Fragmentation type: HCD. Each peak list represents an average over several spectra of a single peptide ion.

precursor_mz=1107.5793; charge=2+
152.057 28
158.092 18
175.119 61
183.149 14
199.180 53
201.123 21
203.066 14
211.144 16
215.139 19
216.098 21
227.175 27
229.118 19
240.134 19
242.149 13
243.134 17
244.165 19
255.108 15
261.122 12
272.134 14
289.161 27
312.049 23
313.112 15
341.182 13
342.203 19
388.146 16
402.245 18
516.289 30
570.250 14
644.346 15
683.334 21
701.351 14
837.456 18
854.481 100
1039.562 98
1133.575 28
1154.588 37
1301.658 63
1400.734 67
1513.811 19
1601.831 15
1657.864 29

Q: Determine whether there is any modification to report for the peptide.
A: Negative.

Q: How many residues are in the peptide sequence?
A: It has 20 residues.

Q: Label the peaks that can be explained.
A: 175.119 (y1 +R); 289.161 (y2 +N); 402.245 (y3 +L); 516.289 (y4 +N); 644.346 (y5 +Q); 854.481 (y7 +PL); 1039.562 (y9 +GQ); 1154.588 (y10 +D); 1301.658 (y11 +F); 1400.734 (y12 +V); 1513.811 (y13 +I); 1657.864 (y15 +GS); 227.175 (b2 +LI); 342.203 (b3 +D); 701.351 (b7); 158.092 (y1-NH3); 272.134 (y2-NH3); 837.456 (y7-NH3); 683.334 (b7-H2O); 199.180 (a2); 183.149 (internal-PL-CO); 201.123 (internal-SI); 203.066 (internal-DS); 211.144 (internal-PL); 216.098 (internal-SQ); 229.118 (internal-ID); 242.149 (internal-LQ); 388.146 (internal-DSQG)

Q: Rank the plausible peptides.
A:
#1 LIDSQGSIVFDGQPLQNLNR - near certain, 99%

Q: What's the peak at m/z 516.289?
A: The annotation at m/z 516.289 is y4, which stands for the last 4 residues (NLNR), charge 1+.